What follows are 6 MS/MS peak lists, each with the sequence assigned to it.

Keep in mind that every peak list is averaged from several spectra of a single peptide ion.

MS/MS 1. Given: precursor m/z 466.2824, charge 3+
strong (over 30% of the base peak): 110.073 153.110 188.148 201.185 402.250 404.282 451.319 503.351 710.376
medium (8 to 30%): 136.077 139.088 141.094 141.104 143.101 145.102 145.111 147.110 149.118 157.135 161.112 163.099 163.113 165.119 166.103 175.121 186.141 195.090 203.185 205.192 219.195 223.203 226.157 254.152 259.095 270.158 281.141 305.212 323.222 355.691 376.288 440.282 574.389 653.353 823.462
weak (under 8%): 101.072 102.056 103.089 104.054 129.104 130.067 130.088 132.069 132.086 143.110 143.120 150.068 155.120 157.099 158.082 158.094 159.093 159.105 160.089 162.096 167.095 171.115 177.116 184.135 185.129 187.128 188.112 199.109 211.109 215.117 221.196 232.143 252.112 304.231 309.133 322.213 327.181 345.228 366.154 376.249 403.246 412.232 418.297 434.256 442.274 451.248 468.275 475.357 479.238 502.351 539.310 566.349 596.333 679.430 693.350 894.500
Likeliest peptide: (+304.21)-VVALGGGHGLGR [99%]
Modifications: an iTRAQ 8-plex tag on the N-terminus; Theoretical neutral mass: 1395.8253 Da; Protein: Putative gluconeogenesis factor (ybhK, P75767); Position in protein: 12-23
Marked peaks: 110.073: H immonium, 158.094: y(1)-NH3, 175.121: y(1), 215.117: y(2)-NH3, 232.143: y(2), 252.112: internal-GGH, 270.158: y(5)^2, 305.212: intact tag, 309.133: internal-GGGH, 327.181: y(7)^2, 345.228: y(3), 355.691: y(8)^2, 376.288: a(1), 402.250: y(4), 403.246: y(4) isotope, 404.282: b(1), 412.232: y(9)^2, 475.357: a(2), 503.351: b(2), 539.310: y(5), 574.389: b(3), 596.333: y(6), 653.353: y(7), 693.350: y(8)-NH3, 710.376: y(8), 823.462: y(9), 894.500: y(10)

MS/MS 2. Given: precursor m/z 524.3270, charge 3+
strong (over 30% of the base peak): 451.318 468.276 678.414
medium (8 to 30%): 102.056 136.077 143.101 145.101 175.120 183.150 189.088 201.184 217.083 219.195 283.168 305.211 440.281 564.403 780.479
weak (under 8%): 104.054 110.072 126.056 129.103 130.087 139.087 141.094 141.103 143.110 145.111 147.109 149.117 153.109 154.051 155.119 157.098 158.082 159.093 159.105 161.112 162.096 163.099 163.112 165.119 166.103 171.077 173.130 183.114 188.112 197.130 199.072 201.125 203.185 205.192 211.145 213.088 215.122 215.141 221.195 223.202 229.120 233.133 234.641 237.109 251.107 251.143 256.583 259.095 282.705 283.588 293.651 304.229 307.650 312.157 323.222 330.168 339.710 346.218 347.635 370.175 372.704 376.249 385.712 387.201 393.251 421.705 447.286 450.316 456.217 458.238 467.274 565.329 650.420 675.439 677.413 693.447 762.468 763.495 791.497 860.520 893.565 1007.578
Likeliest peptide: (+304.21)-YPLISELK(+304.21) [99%]
Modifications: an iTRAQ 8-plex tag on the N-terminus and an iTRAQ 8-plex tag on K8; Theoretical neutral mass: 1569.9592 Da; Protein: Bifunctional aldehyde-alcohol dehydrogenase AdhE (adhE, P0A9Q7); Position in protein: 848-855
Marked peaks: 102.056: E immonium, 136.077: Y immonium, 173.130: internal-IS-CO, 183.114: internal-IS-H2O, 183.150: internal-PL-CO, 189.088: internal-SE-CO, 199.072: internal-SE-H2O, 201.125: internal-IS, 211.145: internal-PL, 217.083: internal-SE, 282.705: y(2)^2, 305.211: intact tag, 312.157: internal-ISE-H2O, 330.168: internal-ISE, 440.281: a(1), 447.286: y(5)^2, 451.318: y(1), 468.276: b(1), 564.403: y(2), 565.329: b(2), 650.420: a(3), 675.439: y(3)-H2O, 678.414: b(3), 693.447: y(3), 762.468: y(4)-H2O, 763.495: a(4), 780.479: y(4), 791.497: b(4), 860.520: b(5)-H2O, 893.565: y(5), 1007.578: b(6)

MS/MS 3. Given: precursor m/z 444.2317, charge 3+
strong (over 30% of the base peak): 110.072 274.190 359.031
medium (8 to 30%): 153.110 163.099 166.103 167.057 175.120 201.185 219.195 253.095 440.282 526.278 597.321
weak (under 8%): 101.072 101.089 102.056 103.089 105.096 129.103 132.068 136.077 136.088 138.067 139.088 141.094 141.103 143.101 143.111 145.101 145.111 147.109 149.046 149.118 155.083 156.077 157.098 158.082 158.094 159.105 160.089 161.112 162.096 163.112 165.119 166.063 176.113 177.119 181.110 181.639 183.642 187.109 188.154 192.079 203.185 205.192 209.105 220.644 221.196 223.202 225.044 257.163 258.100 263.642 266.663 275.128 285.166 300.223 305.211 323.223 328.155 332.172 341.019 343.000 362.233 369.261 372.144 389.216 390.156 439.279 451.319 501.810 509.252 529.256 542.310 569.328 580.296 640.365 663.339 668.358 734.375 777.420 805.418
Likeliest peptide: (+304.21)-YEAHHDVR [99%]
Modifications: an iTRAQ 8-plex tag on the N-terminus; Theoretical neutral mass: 1329.6733 Da; Protein: ATP-dependent Clp protease ATP-binding subunit ClpA (clpA, P0ABH9); Position in protein: 365-372
Marked peaks: 102.056: E immonium, 110.072: H immonium, 136.077: Y immonium, 158.094: y(1)-NH3, 175.120: y(1), 181.110: internal-AH-CO, 209.105: internal-AH, 253.095: internal-HD, 257.163: y(2)-NH3, 263.642: y(4)^2, 274.190: y(2), 275.128: internal-HH, 305.211: intact tag, 332.172: y(5)^2, 389.216: y(3), 390.156: internal-HHD, 440.282: a(1), 509.252: y(4)-NH3, 526.278: y(4), 529.256: b(6)^2, 569.328: a(2), 597.321: b(2), 640.365: a(3), 663.339: y(5), 668.358: b(3), 734.375: y(6), 777.420: a(4), 805.418: b(4)

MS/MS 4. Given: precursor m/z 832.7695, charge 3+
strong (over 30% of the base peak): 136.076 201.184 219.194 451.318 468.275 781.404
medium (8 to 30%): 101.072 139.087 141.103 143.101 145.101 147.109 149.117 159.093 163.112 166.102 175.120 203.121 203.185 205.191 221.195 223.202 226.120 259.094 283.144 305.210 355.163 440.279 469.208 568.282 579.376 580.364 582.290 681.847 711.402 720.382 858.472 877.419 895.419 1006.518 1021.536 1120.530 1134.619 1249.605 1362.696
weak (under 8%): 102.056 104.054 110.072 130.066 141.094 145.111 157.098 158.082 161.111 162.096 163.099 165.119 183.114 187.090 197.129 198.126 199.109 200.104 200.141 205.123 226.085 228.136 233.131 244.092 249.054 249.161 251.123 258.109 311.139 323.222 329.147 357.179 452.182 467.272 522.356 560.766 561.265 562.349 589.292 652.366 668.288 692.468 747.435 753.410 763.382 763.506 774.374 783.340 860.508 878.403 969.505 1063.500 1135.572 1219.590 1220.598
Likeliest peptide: (+304.21)-YPSEPQENLLYFMEK(+304.21) [99%]
Modifications: an iTRAQ 8-plex tag on the N-terminus and an iTRAQ 8-plex tag on K15; Theoretical neutral mass: 2495.2868 Da; Protein: Uncharacterized protein YcgB (ycgB, P29013); Position in protein: 235-249
Marked peaks: 101.072: Q immonium, 102.056: E immonium, 104.054: M immonium, 136.076: Y immonium, 305.210: intact tag, 355.163: internal-EPQ, 357.179: internal-ENL, 440.279: a(1), 451.318: y(1), 468.275: b(1), 469.208: internal-PQEN, 562.349: y(2)-H2O, 580.364: y(2), 582.290: internal-PQENL, 652.366: b(3), 668.288: internal-PSEPQE, 711.402: y(3), 753.410: a(4), 781.404: b(4), 858.472: y(4), 1006.518: b(6), 1021.536: y(5), 1134.619: y(6), 1135.572: b(7), 1249.605: b(8), 1362.696: b(9)

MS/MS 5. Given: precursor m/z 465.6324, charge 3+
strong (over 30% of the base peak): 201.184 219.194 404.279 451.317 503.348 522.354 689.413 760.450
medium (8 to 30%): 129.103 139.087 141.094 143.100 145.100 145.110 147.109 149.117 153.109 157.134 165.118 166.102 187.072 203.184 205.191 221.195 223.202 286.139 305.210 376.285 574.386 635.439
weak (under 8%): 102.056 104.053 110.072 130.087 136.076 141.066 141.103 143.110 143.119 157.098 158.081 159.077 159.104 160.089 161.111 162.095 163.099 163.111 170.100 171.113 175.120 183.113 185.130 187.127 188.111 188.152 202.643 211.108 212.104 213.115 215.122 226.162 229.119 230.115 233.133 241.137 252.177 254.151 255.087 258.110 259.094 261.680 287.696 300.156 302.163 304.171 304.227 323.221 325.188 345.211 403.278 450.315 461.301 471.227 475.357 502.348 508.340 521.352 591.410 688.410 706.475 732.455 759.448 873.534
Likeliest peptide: (+304.21)-VVADAIAK(+304.21) [99%]
Modifications: an iTRAQ 8-plex tag on the N-terminus and an iTRAQ 8-plex tag on K8; Theoretical neutral mass: 1393.8754 Da; Protein: Pyruvate dehydrogenase E1 component (aceE, P0AFG8); Position in protein: 867-874
Marked peaks: 143.119: internal-VA-CO, 157.134: internal-AI-CO, 159.077: internal-AD-CO, 171.113: internal-VA, 185.130: internal-AI, 187.072: internal-AD, 226.162: y(1)^2, 258.110: internal-ADA, 261.680: y(2)^2, 286.139: internal-VAD, 300.156: internal-DAI, 305.210: intact tag, 376.285: a(1), 404.279: b(1), 451.317: y(1), 475.357: a(2), 503.348: b(2), 522.354: y(2), 574.386: b(3), 635.439: y(3), 689.413: b(4), 706.475: y(4), 732.455: a(5), 760.450: b(5), 873.534: b(6)

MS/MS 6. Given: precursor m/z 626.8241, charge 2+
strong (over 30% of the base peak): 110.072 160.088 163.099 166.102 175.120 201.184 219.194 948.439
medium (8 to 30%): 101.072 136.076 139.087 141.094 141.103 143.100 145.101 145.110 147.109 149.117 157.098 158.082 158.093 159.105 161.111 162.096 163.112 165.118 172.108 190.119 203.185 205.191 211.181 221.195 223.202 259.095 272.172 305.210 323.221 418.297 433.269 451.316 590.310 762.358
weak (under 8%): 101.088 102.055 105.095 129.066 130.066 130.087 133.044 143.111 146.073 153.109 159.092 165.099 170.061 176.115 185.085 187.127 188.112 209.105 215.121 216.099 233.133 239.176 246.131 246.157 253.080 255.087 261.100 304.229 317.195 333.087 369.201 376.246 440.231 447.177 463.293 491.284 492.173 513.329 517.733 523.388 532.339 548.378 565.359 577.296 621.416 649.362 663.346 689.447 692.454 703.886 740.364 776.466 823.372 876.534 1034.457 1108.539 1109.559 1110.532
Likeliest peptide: (+304.21)-WGDC(+57.02)IAAR [90%]
Modifications: an iTRAQ 8-plex tag on the N-terminus and carbamidomethylation on C4; Theoretical neutral mass: 1251.6337 Da; Protein: Diguanylate cyclase DgcP (dgcP, P76245); Position in protein: 95-102
Marked peaks: 133.044: C(cam) immonium, 158.093: y(1)-NH3, 159.092: W immonium, 175.120: y(1), 246.157: y(2), 305.210: intact tag, 317.195: y(3), 463.293: a(1), 590.310: y(5), 663.346: b(3), 762.358: y(7), 823.372: b(4)

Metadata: This one is from Escherichia coli. Which fragmentation method? HCD.